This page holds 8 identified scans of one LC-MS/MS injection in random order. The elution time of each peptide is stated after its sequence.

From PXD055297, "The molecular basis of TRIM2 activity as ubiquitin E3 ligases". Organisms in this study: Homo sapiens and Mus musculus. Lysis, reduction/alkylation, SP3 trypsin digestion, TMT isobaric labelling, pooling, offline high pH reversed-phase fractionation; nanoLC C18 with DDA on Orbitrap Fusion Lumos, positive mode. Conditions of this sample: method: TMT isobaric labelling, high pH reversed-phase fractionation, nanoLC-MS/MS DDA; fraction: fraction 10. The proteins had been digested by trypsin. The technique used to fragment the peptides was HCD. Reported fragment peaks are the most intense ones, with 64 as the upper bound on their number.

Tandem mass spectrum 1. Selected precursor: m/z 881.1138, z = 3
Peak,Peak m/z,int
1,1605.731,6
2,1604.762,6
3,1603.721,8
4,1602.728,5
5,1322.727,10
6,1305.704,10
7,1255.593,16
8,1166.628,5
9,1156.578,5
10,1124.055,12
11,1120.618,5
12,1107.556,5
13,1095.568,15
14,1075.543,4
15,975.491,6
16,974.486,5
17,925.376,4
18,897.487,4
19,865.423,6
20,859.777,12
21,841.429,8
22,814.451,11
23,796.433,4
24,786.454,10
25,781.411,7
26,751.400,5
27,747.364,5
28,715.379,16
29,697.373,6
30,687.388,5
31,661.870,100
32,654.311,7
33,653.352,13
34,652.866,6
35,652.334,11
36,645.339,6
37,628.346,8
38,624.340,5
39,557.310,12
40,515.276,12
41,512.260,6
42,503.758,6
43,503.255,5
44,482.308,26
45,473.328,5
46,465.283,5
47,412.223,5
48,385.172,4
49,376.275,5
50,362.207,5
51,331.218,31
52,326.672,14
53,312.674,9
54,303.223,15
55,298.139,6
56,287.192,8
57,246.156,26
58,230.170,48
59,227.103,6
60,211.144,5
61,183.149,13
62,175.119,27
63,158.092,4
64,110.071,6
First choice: [+229.1629]-TPEASVM[+15.9949]NEDPISNLC[+57.0215]RPPLR - 0.99
Identified fragments: y1-NH3 158.09; y1 175.12; PI-CO internal 183.15; PI internal 211.14; PE internal 227.10; intact tag 230.17; PEA internal 298.14; a1 303.22; b1 331.22; PEAS internal 385.17; y4-NH3 465.28; y4 482.31; b3 557.31; b4 628.35; y11-H2O++ 652.87; y11-NH3++ 653.35; y11++ 661.87; a5 687.39; b5-H2O 697.37; b5 715.38; y6-NH3 781.41; a6 786.45; b6-H2O 796.43; b6 814.45; prec-CH4SO+++ 859.78; b7-CH4SO 897.49; b8 1075.54; y9-NH3 1095.57; y19++ 1107.56; b10-CH4SO 1255.59; y11-NH3 1305.70; y11 1322.73
RT: 60.2 min

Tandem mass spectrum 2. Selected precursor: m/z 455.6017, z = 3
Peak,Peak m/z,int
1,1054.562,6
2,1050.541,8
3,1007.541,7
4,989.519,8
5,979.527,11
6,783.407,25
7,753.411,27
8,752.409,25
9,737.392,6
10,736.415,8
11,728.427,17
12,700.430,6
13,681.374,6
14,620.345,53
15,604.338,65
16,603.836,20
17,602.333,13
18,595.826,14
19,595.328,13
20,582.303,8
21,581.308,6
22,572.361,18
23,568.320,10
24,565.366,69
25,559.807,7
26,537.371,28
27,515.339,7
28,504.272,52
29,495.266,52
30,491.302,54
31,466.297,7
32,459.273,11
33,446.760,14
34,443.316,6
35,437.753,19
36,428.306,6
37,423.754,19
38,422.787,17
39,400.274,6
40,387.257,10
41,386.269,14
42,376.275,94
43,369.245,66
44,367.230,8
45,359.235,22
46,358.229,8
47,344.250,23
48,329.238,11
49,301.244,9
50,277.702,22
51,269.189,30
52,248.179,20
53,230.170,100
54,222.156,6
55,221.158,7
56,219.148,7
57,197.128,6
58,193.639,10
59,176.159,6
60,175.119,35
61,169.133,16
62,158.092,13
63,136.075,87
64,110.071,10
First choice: [+229.1629]-RPVYEDK[+229.1629] - 0.99
Identified fragments: imm Y 136.08; b1++ 193.64; intact tag 230.17; y1 376.28; b1 386.27; b5++ 437.75; b2-NH3 466.30; y2 491.30; b6++ 495.27; b3-NH3 565.37; y3-H2O 602.33; y3 620.35; b4-NH3 728.43; y4 783.41; y6 979.53; b6 989.52
RT: 25.1 min

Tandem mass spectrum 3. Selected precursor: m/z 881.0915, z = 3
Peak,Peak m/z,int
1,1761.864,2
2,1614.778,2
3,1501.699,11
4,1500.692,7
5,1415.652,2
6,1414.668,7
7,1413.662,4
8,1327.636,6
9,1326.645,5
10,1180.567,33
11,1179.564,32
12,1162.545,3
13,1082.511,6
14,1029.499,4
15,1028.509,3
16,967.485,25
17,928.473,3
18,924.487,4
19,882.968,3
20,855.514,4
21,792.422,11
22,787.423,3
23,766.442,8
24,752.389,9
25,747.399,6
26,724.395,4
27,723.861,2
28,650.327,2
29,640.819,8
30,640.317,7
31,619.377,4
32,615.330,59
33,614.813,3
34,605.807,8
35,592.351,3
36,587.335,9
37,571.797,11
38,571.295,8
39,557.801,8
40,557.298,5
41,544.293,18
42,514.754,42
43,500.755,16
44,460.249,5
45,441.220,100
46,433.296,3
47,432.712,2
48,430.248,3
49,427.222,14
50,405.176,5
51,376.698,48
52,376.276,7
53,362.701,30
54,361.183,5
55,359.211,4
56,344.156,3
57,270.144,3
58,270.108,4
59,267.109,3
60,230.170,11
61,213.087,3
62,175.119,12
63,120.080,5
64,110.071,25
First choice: [+229.1629]-EANAHEFISSFPDGYSTVVGER - 0.99
Identified fragments: imm H 110.07; imm F 120.08; y1 175.12; PD internal 213.09; intact tag 230.17; HE internal 267.11; PDG internal 270.11; y3-NH3 344.16; b1 359.21; y3 361.18; b5++ 376.70; b2 430.25; b6++ 441.22; y4 460.25; b7++ 514.75; b3 544.29; b8++ 571.30; b8++ iso1 571.80; a4 587.34; b9-H2O++ 605.81; b9++ 614.81; b4 615.33; a5 724.40; y7 747.40; b5 752.39; y9 967.49; b7 1028.51; y10 1082.51; y11-NH3 1162.55; y11 1179.56; y11 iso1 1180.57; y13 1413.66; y14 1500.69; y14 iso1 1501.70
RT: 69.9 min

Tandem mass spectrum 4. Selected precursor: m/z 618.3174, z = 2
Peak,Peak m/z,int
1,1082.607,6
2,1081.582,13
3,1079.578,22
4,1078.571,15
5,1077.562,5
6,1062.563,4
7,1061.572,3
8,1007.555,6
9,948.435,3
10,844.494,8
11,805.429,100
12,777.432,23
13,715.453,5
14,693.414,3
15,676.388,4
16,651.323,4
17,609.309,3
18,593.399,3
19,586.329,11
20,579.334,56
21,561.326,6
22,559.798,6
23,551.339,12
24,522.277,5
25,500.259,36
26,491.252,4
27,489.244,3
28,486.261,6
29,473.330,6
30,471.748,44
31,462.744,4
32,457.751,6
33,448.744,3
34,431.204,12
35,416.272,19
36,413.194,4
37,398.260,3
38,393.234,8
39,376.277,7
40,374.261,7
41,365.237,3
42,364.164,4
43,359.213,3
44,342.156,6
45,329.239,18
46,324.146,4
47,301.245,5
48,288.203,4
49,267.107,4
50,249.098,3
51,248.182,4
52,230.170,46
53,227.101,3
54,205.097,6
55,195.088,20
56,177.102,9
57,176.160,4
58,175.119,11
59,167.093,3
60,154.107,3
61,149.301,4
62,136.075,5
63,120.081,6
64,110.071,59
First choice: [+229.1629]-VSYPEHGFA - 0.98
Identified fragments: imm H 110.07; imm F 120.08; imm Y 136.08; HG-CO internal 167.09; GF-CO internal 177.10; HG internal 195.09; GF internal 205.10; PE internal 227.10; intact tag 230.17; EH-H2O internal 249.10; EH internal 267.11; a1 301.25; b1 329.24; HGF internal 342.16; PEH internal 364.16; b2-H2O 398.26; y4-H2O 413.19; b2 416.27; y4 431.20; b6-H2O++ 462.74; b6++ 471.75; b7-H2O++ 491.25; b7++ 500.26; a3 551.34; b3-H2O 561.33; b3 579.33; prec-H2O++ 609.31; b4 676.39; a5 777.43; b5 805.43
RT: 45.2 min

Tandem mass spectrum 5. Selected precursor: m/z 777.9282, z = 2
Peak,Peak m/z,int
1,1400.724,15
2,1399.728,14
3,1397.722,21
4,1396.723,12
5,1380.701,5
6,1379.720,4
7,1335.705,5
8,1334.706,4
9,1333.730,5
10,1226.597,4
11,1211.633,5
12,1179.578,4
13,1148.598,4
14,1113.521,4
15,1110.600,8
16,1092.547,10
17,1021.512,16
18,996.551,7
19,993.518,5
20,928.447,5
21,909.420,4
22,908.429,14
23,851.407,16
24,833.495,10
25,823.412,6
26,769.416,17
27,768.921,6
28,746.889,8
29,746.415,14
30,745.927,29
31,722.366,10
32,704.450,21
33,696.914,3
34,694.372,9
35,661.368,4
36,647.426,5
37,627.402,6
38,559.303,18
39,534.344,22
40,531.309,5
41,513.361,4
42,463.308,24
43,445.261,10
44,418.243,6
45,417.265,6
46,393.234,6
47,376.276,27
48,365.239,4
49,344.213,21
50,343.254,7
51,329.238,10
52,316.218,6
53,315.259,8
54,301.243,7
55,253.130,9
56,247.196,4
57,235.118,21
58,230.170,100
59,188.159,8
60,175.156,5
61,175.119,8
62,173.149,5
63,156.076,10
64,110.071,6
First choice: [+229.1629]-NTNYEGLASK[+229.1629] - 0.99
Identified fragments: intact tag 230.17; a1 316.22; b1 344.21; y1 376.28; a2 417.27; b2 445.26; y2 463.31; a3 531.31; y3 534.34; b3 559.30; y4 647.43; a4 694.37; y5 704.45; b4 722.37; prec-H2O++ 768.92; prec-NH3++ 769.42; a5 823.41; y6 833.50; b5 851.41; b6 908.43; a7 993.52; y7 996.55; b7 1021.51; b8 1092.55; y8 1110.60; b9 1179.58; y9 1211.63
RT: 40.6 min

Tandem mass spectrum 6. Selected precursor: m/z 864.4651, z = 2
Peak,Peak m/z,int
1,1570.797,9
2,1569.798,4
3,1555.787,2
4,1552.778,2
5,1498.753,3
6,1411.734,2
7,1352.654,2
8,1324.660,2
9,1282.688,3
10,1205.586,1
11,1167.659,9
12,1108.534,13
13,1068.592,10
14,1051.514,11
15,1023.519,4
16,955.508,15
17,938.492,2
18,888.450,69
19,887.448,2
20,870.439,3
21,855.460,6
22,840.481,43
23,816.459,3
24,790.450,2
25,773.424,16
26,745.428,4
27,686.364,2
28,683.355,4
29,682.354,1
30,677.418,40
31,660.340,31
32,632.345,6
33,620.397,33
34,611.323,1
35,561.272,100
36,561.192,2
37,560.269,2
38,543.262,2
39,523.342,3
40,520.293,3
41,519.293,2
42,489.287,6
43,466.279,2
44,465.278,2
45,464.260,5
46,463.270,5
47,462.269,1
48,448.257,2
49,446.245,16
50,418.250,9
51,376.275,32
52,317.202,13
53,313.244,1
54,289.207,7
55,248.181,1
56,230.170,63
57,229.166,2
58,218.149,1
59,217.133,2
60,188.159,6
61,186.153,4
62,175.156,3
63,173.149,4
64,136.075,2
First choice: [+229.1629]-SEDVLDYGPFK[+229.1629] - 0.99
Identified fragments: imm Y 136.08; intact tag 230.17; a1 289.21; b1 317.20; y1 376.28; a2 418.25; b2 446.25; y2 523.34; b3-H2O 543.26; b3 561.27; y3 620.40; a4 632.35; b4 660.34; y4 677.42; a5 745.43; b5 773.42; y5 840.48; prec-H2O++ 855.46; b6-H2O 870.44; b6 888.45; y6 955.51; a7 1023.52; b7 1051.51; y7 1068.59; b8 1108.53; y8 1167.66; b9 1205.59; y9 1282.69; a10 1324.66; b10 1352.65; y10 1411.73
RT: 74.6 min

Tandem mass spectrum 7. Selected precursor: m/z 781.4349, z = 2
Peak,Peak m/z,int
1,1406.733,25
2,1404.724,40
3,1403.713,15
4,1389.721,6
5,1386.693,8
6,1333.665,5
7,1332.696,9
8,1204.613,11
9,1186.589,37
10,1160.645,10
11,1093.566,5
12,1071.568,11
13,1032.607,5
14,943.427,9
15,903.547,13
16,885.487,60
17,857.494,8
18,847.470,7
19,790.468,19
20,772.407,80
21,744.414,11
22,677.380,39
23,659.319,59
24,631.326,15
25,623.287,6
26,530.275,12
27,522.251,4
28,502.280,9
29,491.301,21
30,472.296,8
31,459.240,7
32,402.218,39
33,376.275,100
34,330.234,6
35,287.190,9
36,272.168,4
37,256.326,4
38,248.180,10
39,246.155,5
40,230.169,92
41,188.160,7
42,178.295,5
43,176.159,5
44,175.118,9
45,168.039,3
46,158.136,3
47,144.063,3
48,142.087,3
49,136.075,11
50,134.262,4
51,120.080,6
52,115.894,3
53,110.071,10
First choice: [+229.1629]-GDGAELIWDK[+229.1629] - 0.99
Identified fragments: intact tag 230.17; b1 287.19; y1 376.28; b2 402.22; b3 459.24; y2 491.30; a4 502.28; b4 530.28; a5 631.33; b5 659.32; y3 677.38; b6 772.41; y4 790.47; a7 857.49; b7 885.49; y5 903.55; b8 1071.57; y8 1160.65; b9 1186.59
RT: 68.3 min

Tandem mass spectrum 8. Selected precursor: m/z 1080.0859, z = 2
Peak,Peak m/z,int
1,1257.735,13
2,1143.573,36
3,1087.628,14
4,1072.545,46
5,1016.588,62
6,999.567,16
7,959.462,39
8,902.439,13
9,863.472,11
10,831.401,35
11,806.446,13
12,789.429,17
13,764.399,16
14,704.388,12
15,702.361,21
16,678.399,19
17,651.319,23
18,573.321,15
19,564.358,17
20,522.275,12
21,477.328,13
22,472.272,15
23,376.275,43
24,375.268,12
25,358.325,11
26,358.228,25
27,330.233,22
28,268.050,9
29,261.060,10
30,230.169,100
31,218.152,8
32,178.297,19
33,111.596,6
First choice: [+229.1629]-QNTEEAGLAPLQNSTK[+229.1629] - 0.99
Identified fragments: intact tag 230.17; a1 330.23; b1 358.23; y1 376.28; b2 472.27; y2 477.33; y3 564.36; b3 573.32; y4 678.40; b4 702.36; y5-NH3 789.43; y5 806.45; b5 831.40; b6 902.44; b7 959.46; y7-NH3 999.57; y7 1016.59; b8 1072.55; y8 1087.63; b9 1143.57; y10 1257.74
RT: 48.3 min